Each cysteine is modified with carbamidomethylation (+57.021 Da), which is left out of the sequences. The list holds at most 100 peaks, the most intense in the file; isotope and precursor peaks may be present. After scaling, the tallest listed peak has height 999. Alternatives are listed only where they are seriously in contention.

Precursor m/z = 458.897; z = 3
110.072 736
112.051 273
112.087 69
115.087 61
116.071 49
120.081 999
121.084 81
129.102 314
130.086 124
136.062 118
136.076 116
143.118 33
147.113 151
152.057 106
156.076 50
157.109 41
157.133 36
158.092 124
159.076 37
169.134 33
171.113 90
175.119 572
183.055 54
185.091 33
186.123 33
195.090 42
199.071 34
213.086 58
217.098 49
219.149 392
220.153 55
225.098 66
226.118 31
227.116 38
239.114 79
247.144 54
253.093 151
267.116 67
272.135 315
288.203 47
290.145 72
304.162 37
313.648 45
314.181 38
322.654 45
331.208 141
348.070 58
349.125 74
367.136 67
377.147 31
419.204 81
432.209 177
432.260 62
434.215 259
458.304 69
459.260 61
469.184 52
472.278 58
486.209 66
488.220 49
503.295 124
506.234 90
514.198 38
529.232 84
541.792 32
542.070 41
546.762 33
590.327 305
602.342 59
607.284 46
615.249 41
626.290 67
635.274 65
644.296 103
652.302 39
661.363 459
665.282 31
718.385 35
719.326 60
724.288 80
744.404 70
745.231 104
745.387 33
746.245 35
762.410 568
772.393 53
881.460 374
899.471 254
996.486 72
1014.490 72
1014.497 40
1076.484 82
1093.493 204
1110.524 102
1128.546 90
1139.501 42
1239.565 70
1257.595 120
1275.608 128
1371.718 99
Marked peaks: 110.07 -> immonium H, 112.09 -> immonium R-NH3, 120.08 -> immonium F, 121.08 -> immonium F isotope, 157.11 -> y1-H2O, 158.09 -> y1-NH3, 159.08 -> int(AS), 175.12 -> y1, 219.15 -> a2, 220.15 -> a2 isotope, 225.10 -> int(DH-CO), 239.11 -> int(HT), 247.14 -> b2, 253.09 -> int(DH), 314.18 -> y3-NH3, 331.21 -> y3, 367.14 -> int(NDH), 377.15 -> int(FND), 432.26 -> y4, 503.30 -> y5, 590.33 -> y6, 661.36 -> y7, 744.40 -> y8-H2O, 745.39 -> y8-NH3, 762.41 -> y8, 881.46 -> y9-H2O, 899.47 -> y9, 996.49 -> y10-H2O, 1014.50 -> y10, 1110.52 -> y11-H2O, 1128.55 -> y11, 1257.60 -> y12-H2O, 1275.61 -> y12
Interpretation: VFNDHTASATGVR, high
PTMs: none
Matched intensity: 55%
Backbone bonds with an ion: 11 of 12
Protein: Pre-mRNA-processing factor 19 (LOC118267033, A0A2H1VX99)
Organism: Spodoptera frugiperda
Precursor neutral mass: 1373.669 Da

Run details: Species listed for the study: Spodoptera frugiperda and Trichoplusia ni. Sample details: strain: Sf21; material: cells; extract: tryptic peptides, high pH reversed-phase prefractionated; method: MaxQuant Andromeda peak list, HCD FTMS. Protease: trypsin. Fragment m/z values are singly charged equivalents where a charge could be assigned, and as recorded otherwise.